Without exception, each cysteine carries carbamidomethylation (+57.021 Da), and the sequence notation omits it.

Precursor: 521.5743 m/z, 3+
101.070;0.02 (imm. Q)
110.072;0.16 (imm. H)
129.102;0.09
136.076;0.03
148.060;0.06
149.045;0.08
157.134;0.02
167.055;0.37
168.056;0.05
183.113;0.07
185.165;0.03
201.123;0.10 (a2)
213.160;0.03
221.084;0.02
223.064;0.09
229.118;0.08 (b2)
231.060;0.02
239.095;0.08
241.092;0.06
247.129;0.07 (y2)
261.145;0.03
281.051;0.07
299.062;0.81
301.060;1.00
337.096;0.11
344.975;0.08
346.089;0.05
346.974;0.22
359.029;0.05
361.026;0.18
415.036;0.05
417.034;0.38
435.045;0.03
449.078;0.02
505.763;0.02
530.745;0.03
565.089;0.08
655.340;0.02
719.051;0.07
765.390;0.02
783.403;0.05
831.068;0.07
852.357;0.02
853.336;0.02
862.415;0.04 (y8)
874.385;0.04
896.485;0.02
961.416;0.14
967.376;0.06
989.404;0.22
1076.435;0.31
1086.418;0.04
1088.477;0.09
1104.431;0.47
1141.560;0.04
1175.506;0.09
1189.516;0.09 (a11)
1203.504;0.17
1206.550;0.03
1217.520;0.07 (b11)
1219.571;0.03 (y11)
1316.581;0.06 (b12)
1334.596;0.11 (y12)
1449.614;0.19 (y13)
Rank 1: LDDDLEHQGGHVLD
Probability correct: 90%
Mods: none; Calculated monoisotopic mass: 1561.7009 Da; Matched intensity: 14%; Backbone bonds with an ion: 6 of 13; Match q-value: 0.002; Protein's organism: Homo sapiens; Neutral mass: 1561.701 Da; Order not shown by the fragments: D4-E6, H7-H11, L13-D14

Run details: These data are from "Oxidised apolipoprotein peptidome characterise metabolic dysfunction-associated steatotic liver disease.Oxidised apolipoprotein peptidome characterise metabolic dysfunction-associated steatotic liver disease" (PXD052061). Sample from Homo sapiens. Sample conditions: material: serum. Undigested sample; no protease applied. Instrument for these spectra: Q Exactive.